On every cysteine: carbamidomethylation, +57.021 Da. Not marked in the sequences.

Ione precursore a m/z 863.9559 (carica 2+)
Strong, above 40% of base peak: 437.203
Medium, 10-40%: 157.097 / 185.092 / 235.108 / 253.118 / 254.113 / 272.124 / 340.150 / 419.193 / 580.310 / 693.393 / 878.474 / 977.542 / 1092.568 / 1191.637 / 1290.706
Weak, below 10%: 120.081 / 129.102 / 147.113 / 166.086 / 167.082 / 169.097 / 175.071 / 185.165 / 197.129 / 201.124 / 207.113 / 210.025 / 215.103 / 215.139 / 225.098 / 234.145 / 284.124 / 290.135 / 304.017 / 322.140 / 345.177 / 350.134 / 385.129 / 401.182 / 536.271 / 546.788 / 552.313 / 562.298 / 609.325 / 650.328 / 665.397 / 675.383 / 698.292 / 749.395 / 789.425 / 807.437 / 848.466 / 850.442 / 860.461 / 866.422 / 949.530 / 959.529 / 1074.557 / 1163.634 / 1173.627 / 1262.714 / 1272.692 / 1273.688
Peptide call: EISLHLNAVDVVPSSF [0.99]
Mods: none
Calculated mass: 1725.8938 Da
Precursor mass error: +2.0 ppm
Cleavages seen: 11 of 15
Protein: NACHT, LRR and PYD domains-containing protein 2 (NLRP2, Q9NX02)
Position in protein: 627-642
Protein's organism: Homo sapiens
Observed mass: 1725.897 Da
Cleavage: one end was not made by the enzyme
Residues whose order the peaks leave open: E1-H5
Peak identities: 120.081 F immonium, 157.097 internal-PS-CO, 166.086 y1, 167.082 internal-PS-H2O, 175.071 internal-SS, 185.092 internal-PS, 197.129 internal-VP, 201.124 internal-IS, 215.103 internal-VD, 215.139 a2, 235.108 y2-H2O, 253.118 y2, 254.113 internal-PSS-H2O, 272.124 internal-PSS, 322.140 y3-H2O, 340.150 y3, 419.193 y4-H2O, 437.203 y4, 536.271 y5, 546.788 b10 2+, 552.313 a5, 562.298 b5-H2O, 580.310 b5, 665.397 a6, 675.383 b6-H2O, 693.393 b6, 789.425 b7-H2O, 807.437 b7, 860.461 b8-H2O, 878.474 b8, 959.529 b9-H2O, 977.542 b9, 1074.557 b10-H2O, 1092.568 b10, 1173.627 b11-H2O, 1191.637 b11, 1262.714 a12, 1272.692 b12-H2O, 1273.688 b12-NH3, 1290.706 b12

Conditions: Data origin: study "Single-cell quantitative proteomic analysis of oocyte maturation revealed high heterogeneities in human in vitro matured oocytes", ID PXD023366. The sample originates from Homo sapiens. The sample: material: oocyte (single cell); time: germinal vesicle stage; treatment: none (immature). The digesting enzyme was trypsin. Peptides were fragmented with HCD and the spectra were recorded on Q Exactive HF.